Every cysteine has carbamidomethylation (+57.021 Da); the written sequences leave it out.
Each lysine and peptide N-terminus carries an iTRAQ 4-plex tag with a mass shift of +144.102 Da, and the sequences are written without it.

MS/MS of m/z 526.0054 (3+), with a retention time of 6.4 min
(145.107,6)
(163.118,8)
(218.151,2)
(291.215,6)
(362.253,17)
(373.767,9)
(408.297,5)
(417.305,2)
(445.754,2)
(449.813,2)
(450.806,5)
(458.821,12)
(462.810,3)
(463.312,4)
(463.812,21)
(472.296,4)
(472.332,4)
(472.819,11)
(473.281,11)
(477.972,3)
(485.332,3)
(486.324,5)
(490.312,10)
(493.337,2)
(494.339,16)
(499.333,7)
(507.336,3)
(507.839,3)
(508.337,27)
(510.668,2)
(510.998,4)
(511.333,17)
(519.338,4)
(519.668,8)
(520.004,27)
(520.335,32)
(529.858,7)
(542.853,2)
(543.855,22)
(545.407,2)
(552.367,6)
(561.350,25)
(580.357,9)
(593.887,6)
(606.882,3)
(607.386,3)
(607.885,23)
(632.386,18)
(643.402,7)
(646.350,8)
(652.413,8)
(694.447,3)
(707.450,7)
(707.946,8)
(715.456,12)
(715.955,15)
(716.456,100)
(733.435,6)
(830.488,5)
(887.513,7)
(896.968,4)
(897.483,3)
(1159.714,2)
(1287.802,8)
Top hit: KKGPTAAQAK
Estimated confidence: 99%
Mods: only the fixed ones; Calculated mass: 1574.9955 Da; Backbone bonds with an ion: 9 of 9; Species: Homo sapiens; Stretches of unproven order: none
Marked peaks: 291.215 [y1], 362.253 [y2], 490.312 [y3], 561.350 [y4], 632.386 [y5], 733.435 [y6], 830.488 [y7], 887.513 [y8], 1159.714 [y9], 580.357 [y9^2+], 417.305 [b1], 373.767 [b3^2+], 472.819 [b5^2+], 508.337 [b6^2+], 543.855 [b7^2+], 607.885 [b8^2+], 643.402 [b9^2+], 473.281 [y3-NH3], 463.812 [b5-H2O^2+], 499.333 [b6-H2O^2+], 520.004 [parent-H2O^3+], 520.335 [parent-NH3^3+]

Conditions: The biological material was derived from Homo sapiens. Quantitative proteomics comparing a metastatic clone of the colorectal cancer cell line HCT116 with its non-metastatic parent clone. Samples were iTRAQ 4-plex labelled (metastatic: 116/117. Sample conditions: strain: HCT116; material: cells; health: colorectal cancer; itraq mix: metastatic clone (116, 117) vs non-metastatic parent clone (114, 115). For digestion, trypsin was used. Which instrument? LTQ Orbitrap Velos.